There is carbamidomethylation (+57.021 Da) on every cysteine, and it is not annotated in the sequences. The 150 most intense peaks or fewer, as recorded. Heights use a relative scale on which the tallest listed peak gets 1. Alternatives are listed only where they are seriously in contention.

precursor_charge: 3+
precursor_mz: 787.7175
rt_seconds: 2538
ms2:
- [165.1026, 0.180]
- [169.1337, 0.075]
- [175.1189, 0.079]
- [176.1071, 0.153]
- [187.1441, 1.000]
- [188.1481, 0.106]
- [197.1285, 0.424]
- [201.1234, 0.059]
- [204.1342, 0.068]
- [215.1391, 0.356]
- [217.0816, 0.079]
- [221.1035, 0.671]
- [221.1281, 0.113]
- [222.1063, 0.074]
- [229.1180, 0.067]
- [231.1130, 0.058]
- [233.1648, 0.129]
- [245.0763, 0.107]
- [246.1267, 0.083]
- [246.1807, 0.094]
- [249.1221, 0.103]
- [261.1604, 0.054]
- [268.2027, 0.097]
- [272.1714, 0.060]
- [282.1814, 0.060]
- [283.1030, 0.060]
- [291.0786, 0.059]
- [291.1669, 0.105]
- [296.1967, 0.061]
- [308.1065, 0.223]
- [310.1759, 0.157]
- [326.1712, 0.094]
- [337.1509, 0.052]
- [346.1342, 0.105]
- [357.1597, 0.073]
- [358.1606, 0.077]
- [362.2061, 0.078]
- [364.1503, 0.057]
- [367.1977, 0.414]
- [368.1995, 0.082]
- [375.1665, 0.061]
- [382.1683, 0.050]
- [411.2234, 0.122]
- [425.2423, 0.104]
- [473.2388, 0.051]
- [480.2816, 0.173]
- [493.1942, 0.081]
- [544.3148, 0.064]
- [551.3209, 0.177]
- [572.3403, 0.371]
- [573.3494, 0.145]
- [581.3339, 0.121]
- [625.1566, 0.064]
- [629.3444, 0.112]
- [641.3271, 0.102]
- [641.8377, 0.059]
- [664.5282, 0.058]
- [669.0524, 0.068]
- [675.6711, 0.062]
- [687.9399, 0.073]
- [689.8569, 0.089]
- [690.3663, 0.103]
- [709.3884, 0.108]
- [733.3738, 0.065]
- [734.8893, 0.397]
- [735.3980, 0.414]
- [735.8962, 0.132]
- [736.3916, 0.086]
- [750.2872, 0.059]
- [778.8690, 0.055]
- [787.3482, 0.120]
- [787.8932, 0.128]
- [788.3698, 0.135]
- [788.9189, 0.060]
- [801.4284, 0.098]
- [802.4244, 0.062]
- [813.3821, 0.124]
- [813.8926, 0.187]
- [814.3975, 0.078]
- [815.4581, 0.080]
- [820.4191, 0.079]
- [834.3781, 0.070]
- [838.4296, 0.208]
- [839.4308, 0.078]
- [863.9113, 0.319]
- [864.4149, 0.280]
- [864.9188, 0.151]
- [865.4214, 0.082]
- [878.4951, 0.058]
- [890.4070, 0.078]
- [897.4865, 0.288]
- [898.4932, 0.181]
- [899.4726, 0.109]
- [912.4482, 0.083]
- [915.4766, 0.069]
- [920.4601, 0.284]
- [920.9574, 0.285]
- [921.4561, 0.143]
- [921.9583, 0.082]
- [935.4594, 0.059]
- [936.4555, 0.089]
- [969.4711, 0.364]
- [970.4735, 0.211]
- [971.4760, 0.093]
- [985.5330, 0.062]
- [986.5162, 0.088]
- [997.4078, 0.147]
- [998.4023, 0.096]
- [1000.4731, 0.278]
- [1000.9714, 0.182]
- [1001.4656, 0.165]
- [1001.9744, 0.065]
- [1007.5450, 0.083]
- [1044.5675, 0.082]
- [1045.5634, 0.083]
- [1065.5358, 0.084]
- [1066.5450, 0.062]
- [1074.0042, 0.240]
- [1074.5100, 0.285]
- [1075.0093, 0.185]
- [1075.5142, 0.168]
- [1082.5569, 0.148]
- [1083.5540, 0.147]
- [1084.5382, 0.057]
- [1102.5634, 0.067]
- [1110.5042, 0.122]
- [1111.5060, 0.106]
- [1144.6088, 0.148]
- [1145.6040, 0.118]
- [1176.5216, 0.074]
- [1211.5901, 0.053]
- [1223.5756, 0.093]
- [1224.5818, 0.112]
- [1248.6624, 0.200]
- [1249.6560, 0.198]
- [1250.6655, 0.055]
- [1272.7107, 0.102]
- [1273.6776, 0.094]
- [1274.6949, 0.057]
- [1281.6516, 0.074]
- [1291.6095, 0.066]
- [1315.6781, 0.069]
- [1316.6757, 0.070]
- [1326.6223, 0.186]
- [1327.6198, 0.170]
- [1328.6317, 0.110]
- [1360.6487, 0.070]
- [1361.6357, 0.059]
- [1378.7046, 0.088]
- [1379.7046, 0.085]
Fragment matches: y2 = 310.1759 | y3 = 367.1977 | y4 = 480.2816 | y5 = 551.3209 | y8 = 878.4951 | y9 = 1007.5450 | y10 = 1144.6088 | y11 = 1281.6516 | y11²⁺ = 641.3271 | y12 = 1378.7046 | y12²⁺ = 689.8569 | y13²⁺ = 733.3738 | y14²⁺ = 813.3821 | y15²⁺ = 863.9113 | y16²⁺ = 920.4601 | y17²⁺ = 1000.4731 | y18²⁺ = 1074.0042 | b2 = 215.1391 | b3 = 362.2061 | b2-H2O = 197.1285 | a2 = 187.1441 | internal CLT-H2O = 357.1597 | internal EDL = 358.1606 | internal CLT = 375.1665 | a2 M+1 = 188.1481 | y3 M+1 = 368.1995 | y15²⁺ M+1 = 864.4149 | y15²⁺ M+2 = 864.9188 | y15²⁺ M+3 = 865.4214 | y16²⁺ M+1 = 920.9574 | y16²⁺ M+2 = 921.4561 | y16²⁺ M+3 = 921.9583 | y17²⁺ M+1 = 1000.9714 | y17²⁺ M+2 = 1001.4656 | y17²⁺ M+3 = 1001.9744 | y18²⁺ M+1 = 1074.5100 | y18²⁺ M+2 = 1075.0093 | y18²⁺ M+3 = 1075.5142 | y10 M+1 = 1145.6040 | y12 M+1 = 1379.7046
Sequence: TIFCLTCSPHHEDLVAIGYK, probability 0.99
Modified residues: only the fixed ones | Theoretical neutral mass: 2360.1293 Da | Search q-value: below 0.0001 | From protein: Gem-associated protein 5 (GEMIN5, Q8TEQ6) | Protein positions: 153-172 | Organism: Homo sapiens | Precursor neutral mass: 2360.131 Da | Order not shown by the fragments: T1-I2, D13-V15, Y19-K20

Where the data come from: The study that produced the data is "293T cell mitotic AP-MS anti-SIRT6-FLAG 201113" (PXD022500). Source species: Homo sapiens. Recorded for this sample: strain: HEK293T; material: cells; treatment: paclitaxel (mitotic arrest); time: mitosis; medium: DMEM with 10% fetal bovine serum; extract: anti-FLAG immunoprecipitation, in-gel digest. Peptides were produced with trypsin as the protease. MS/MS on Q Exactive HF, fragmentation by HCD.